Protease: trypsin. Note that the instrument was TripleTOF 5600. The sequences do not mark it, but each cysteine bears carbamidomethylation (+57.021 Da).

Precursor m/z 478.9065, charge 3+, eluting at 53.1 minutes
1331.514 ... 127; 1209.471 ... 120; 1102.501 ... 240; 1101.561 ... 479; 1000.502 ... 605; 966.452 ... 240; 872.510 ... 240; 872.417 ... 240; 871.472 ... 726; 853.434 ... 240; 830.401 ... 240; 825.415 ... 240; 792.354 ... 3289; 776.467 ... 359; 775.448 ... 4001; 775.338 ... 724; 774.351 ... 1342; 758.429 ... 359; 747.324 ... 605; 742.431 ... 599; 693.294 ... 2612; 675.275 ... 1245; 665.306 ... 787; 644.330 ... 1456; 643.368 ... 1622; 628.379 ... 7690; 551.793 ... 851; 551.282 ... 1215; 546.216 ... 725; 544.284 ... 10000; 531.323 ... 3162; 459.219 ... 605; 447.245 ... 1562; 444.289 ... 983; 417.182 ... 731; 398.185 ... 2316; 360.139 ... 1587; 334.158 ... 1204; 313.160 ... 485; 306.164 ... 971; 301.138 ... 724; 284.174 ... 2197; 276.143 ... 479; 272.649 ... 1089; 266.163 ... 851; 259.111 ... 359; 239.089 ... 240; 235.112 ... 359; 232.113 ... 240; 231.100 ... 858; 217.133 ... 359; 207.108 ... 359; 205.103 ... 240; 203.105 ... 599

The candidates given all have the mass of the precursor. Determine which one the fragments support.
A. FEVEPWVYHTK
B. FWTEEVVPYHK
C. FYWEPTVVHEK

B: FWTEEVVPYHK.

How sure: 0.99
Explained peaks: y2 (284.174); y3 (447.245); y4 (544.284); y4++ (272.649); y5 (643.368); y6 (742.431); y7 (871.472); y8 (1000.502); y9 (1101.561); y9++ (551.282); y10++ (644.330); b2 (334.158); b5 (693.294); b6 (792.354); y2-H2O (266.163); b5-H2O (675.275); b6-H2O (774.351); a2 (306.164); internal-TE-CO (203.105); internal-TE (231.100); internal-PYH (398.185); internal-WTE (417.182)